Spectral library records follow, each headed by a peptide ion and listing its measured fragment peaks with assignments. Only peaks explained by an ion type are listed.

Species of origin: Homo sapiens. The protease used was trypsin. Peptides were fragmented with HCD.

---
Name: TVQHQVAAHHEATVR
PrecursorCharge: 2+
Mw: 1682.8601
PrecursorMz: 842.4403
masses: [101.071, 110.072, 173.128, 175.120, 201.123, 266.124, 329.182, 438.247, 446.272, 466.244, 575.317, 594.300, 609.820, 675.351, 678.351, 693.368, 712.374, 733.368, 733.867, 742.380, 764.407, 833.440, 833.923, 849.426, 920.474, 972.511, 991.505, 1090.575, 1218.641, 1238.594, 1355.693]
heights: [12.4, 22.9, 19.6, 40.7, 13.3, 15.3, 14.3, 13.7, 27.7, 31.0, 22.6, 52.0, 18.6, 29.4, 100.0, 39.0, 37.4, 29.2, 57.6, 41.9, 21.0, 26.1, 68.1, 55.4, 55.6, 14.1, 90.6, 82.1, 59.2, 12.7, 34.2]
label: ["Q immonium", "H immonium", "a2", "y1", "b2", "QH internal", "b3", "a4", "y4", "b4", "y5", "b5", "y11^2", "b6-H2O", "y12^2", "b6", "y6", "y13-H2O^2", "y13-NH3^2", "y13^2", "b7", "parent-H2O^2", "parent-NH3^2", "y7", "y8", "b9", "y9", "y10", "y11", "b11", "y12"]
Assignment confidence: 99%